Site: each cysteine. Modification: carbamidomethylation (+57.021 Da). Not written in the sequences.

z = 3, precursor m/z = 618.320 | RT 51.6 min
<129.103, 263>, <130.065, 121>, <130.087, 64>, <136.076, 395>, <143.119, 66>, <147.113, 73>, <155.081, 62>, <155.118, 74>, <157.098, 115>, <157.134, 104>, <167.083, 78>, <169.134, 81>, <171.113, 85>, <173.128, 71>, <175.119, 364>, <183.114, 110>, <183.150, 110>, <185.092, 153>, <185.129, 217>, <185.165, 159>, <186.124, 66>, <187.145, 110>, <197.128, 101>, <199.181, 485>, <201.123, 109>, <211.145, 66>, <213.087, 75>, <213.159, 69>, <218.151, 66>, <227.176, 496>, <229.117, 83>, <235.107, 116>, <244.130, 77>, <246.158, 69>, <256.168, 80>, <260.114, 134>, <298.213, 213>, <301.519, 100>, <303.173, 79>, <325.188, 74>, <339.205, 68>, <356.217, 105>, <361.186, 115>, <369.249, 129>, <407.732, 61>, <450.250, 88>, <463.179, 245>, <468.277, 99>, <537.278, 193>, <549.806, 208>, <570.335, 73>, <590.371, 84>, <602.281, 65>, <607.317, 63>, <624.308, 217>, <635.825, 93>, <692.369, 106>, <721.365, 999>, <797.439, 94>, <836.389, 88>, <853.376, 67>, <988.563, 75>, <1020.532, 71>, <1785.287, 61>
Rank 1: ILALASTPSYDPSSFAGR - 0.98
Molecular formula: C83H129N21O27; Calculated mass: 1851.9367 Da; Explained intensity: 57%; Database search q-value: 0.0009; Measured neutral mass: 1851.938 Da; Order taken from the database: L4-Y10, A16-G17
Annotated peaks:
  175.119 y1
  303.173 y3
  450.250 y4
  537.278 y5
  624.308 y6
  721.365 y7
  361.186 y7++
  836.389 y8
  227.176 b2
  298.213 b3
  199.181 a2
  157.098 int PS-CO
  157.134 int LA-CO
  167.083 int PS-H2O
  185.092 int PS
  185.129 int LA
  213.087 int DP
  235.107 int SF
  256.168 int ALA
  369.249 int LALA
  463.179 int PSYD
  136.076 imm(Y)

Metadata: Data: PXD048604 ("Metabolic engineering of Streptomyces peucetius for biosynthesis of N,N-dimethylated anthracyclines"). Taxonomy: Streptomyces peucetius subsp. caesius. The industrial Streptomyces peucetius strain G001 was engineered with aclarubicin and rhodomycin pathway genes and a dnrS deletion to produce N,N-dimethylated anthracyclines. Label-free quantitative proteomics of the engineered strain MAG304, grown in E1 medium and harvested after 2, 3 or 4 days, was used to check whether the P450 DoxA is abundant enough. Proteolysis was carried out with trypsin. The spectra come from Q Exactive HF, and fragmentation was by HCD.